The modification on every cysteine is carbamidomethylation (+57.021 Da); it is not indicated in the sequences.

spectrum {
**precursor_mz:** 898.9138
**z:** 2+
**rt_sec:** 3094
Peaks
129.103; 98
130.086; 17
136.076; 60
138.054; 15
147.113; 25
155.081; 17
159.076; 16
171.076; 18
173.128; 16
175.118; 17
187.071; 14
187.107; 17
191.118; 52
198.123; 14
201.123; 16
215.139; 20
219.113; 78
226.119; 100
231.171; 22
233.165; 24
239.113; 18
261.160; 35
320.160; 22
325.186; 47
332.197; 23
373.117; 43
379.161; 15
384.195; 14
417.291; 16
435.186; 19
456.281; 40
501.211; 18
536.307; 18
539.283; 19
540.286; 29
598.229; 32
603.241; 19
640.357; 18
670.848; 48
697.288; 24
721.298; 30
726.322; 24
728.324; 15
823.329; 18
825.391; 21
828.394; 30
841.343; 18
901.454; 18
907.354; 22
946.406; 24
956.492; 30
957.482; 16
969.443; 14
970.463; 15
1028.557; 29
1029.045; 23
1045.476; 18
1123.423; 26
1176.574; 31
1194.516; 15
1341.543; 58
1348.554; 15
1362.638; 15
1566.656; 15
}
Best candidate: FATDGEGYKPCDPQVI (99%)
Chemical formula: C79H117N19O27S; Calculated mass: 1795.8087 Da; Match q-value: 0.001; From protein: Spectrin beta chain, non-erythrocytic 1 (SPTBN1, Q01082); Organism: Homo sapiens; Measured neutral mass: 1795.813 Da; Termini: one end was not made by the enzyme
Peak annotations: 136.076 is imm(Y), 191.118 is a2, 219.113 is b2, 231.171 is y2, 320.160 is b3, 325.186 is int(PQV), 373.117 is int(PCD), 435.186 is b4, 456.281 is y4, 501.211 is int(KPCD), 598.229 is int(PCDPQ), 603.241 is b6-H2O, 823.329 is b8-H2O, 828.394 is y7, 841.343 is b8, 956.492 is y8, 969.443 is b9, 1176.574 is y10, 1341.543 is b12, 1362.638 is y12, 1566.656 is b14

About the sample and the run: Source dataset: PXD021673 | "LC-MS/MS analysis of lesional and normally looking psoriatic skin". Sample origin: Homo sapiens. Proteins were subjected to digestion with trypsin. Fragmentation by HCD; spectra measured on Q Exactive.